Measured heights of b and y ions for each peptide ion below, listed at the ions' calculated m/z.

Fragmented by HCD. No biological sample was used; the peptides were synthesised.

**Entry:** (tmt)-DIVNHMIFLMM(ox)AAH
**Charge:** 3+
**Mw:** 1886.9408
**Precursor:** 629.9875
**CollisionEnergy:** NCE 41
# Ion m/z	INTENSITY	annotation
156.077	63	y1
227.114	13	y2
298.151	8	y3
345.197	16	b1
404.729	59	b5^2
445.186	3	y4
458.281	24	b2
470.250	26	b6^2
526.792	22	b7^2
557.350	28	b3
576.227	2	y5
600.326	17	b8^2
656.868	4	b9^2
671.393	100	b4
689.311	2	y6
772.383	3	y13^2
808.451	11	b5
939.492	1	b6

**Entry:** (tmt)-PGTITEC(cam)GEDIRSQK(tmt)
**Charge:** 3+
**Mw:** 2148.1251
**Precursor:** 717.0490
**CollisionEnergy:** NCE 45
# Ion m/z	INTENSITY	annotation
374.237	6	y4^2
376.276	90	y1
384.244	25	b2
430.779	100	y5^2
485.292	81	b3
504.334	22	y2
591.366	71	y3
598.376	47	b4
661.340	12	y9^2
699.424	23	b5
776.385	24	y11^2
828.466	26	b6
860.552	41	y5
975.578	13	y6
988.497	9	b7
1045.519	7	b8
1289.588	18	b10
1551.763	9	y11

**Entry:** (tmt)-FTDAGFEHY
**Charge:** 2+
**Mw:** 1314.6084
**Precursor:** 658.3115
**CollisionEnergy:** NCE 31
# Ion m/z	INTENSITY	annotation
182.081	3	y1
319.140	31	y2
377.239	4	b1
448.183	3	y3
478.286	2	b2
567.775	23	b8^2
593.313	29	b3
652.273	1	y5
664.350	10	b4
721.372	34	b5
723.310	6	y6
868.440	40	b6
997.483	100	b7

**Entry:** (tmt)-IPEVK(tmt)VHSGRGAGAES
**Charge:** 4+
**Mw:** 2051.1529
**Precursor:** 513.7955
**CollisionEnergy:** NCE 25
# Ion m/z	INTENSITY	annotation
106.050	22	y1
235.092	2	y2
343.254	3	b1
421.273	15	b7^3
450.283	7	b8^3
462.255	1	y12^3
464.715	7	y10^2
495.277	18	y13^3
562.876	24	b6^2
569.350	9	b3
570.643	2	y15^3
583.018	3	b13^3
606.697	28	b14^3
649.711	100	b15^3
704.332	2	y8
791.364	10	y9
928.423	3	y10

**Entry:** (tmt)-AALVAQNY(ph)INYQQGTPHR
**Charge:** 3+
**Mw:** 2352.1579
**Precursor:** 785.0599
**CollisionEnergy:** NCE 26
# Ion m/z	INTENSITY	annotation
175.119	26	y1
312.178	7	y2
372.244	8	b2
409.231	100	y3
412.212	5	y7^2
485.328	17	b3
493.744	13	y8^2
510.278	11	y4
550.765	12	y9^2
567.300	41	y5
584.397	59	b4
607.307	16	y10^2
655.434	45	b5
695.358	37	y6
728.822	7	y11^2
783.493	42	b6
823.417	33	y7
897.536	18	b7
986.480	24	y8
1090.030	9	b17^2
1100.523	50	y9
1140.565	25	b8
1213.607	16	y10
1253.649	16	b9
1367.692	9	b10
1530.755	7	b11
1570.680	5	y12

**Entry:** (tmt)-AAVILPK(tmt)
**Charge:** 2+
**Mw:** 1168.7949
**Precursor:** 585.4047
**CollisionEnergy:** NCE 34
# Ion m/z	INTENSITY	annotation
301.207	22	b1
372.244	30	b2
376.276	11	y1
471.313	44	b3
473.328	100	y2
584.397	51	b4
586.413	32	y3
697.481	49	b5
699.497	23	y4
794.534	1	b6
798.565	11	y5
869.602	11	y6

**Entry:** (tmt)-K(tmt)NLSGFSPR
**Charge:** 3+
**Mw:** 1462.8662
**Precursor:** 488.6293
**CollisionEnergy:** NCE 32
# Ion m/z	INTENSITY	annotation
175.119	44	y1
272.172	21	y2
294.218	22	b1^2
351.239	40	b2^2
407.781	38	b3^2
451.297	26	b4^2
479.808	44	b5^2
553.342	72	b6^2
563.294	28	y5
596.858	100	b7^2
645.385	34	b8^2
650.326	43	y6
763.410	10	y7
877.453	27	y8

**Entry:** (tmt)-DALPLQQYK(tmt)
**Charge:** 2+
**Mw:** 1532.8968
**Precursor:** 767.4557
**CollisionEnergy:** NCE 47
# Ion m/z	INTENSITY	annotation
345.197	100	b1
376.276	18	y1
416.234	77	b2
529.318	29	b3
539.339	11	y2
626.371	4	b4
667.398	5	y3
739.455	3	b5
795.456	3	y4
867.514	1	b6
908.540	1	y5
1005.593	2	y6

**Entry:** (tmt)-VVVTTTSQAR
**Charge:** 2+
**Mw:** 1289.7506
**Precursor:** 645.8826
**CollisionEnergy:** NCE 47
# Ion m/z	INTENSITY	annotation
175.119	100	y1
246.156	12	y2
329.239	83	b1
374.215	7	y3
428.307	75	b2
461.247	12	y4
527.375	46	b3
562.294	6	y5
628.423	22	b4
663.342	9	y6
729.471	9	b5
764.390	9	y7
830.518	2	b6
863.458	13	y8
962.527	16	y9

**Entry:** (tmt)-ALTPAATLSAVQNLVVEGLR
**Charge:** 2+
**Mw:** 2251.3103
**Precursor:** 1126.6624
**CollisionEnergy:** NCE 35
# Ion m/z	INTENSITY	annotation
175.119	7	y1
301.207	26	b1
345.224	11	y3
414.291	30	b2
474.267	2	y4
515.339	40	b3
573.336	4	y5
672.404	2	y6
683.429	6	b5
754.466	7	b6
785.488	1	y7
855.514	5	b7
899.531	2	y8
968.598	2	b8
1027.589	4	y9
1055.630	4	b9
1126.658	100	y10
1197.695	5	y11
1225.735	3	b11
1284.727	10	y12
1397.811	5	y13
1467.837	1	b13
1498.859	9	y14
1569.896	7	y15
1580.921	1	b14
1640.933	5	y16
1679.989	1	b15
1737.986	50	y17
1839.033	9	y18
1908.100	1	b17
1952.118	5	y19

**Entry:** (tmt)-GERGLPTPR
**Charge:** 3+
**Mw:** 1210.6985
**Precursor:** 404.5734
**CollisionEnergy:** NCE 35
# Ion m/z	INTENSITY	annotation
175.119	68	y1
235.640	27	y4^2
272.172	35	y2
286.671	30	b3^2
287.192	6	b1
315.182	20	b4^2
371.724	50	b5^2
373.219	16	y3
398.743	13	y7^2
416.234	23	b2
420.250	11	b6^2
470.272	100	y4
470.774	39	b7^2
583.356	9	y5
629.357	2	b4
640.378	27	y6
742.441	5	b5

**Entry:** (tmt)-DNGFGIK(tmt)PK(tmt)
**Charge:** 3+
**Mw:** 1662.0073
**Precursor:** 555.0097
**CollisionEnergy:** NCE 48
# Ion m/z	INTENSITY	annotation
237.168	1	y2^2
345.197	40	b1
376.276	35	y1
415.797	5	y3^2
459.240	16	b2
472.339	5	y4^2
473.328	100	y2
500.850	3	y5^2
516.262	21	b3
574.384	1	y6^2
595.850	5	b7^2
602.895	2	y7^2
659.916	2	y8^2
663.330	17	b4
720.351	41	b5
830.586	2	y3
833.435	17	b6
1000.692	2	y5

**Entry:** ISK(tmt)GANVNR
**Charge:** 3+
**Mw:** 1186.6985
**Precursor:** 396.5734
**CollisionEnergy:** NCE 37
# Ion m/z	INTENSITY	annotation
175.119	60	y1
201.123	7	b2
289.162	16	y2
388.230	21	y3
494.298	42	y7^2
502.273	29	y4
537.815	100	y8^2
558.381	2	b3
630.332	40	y6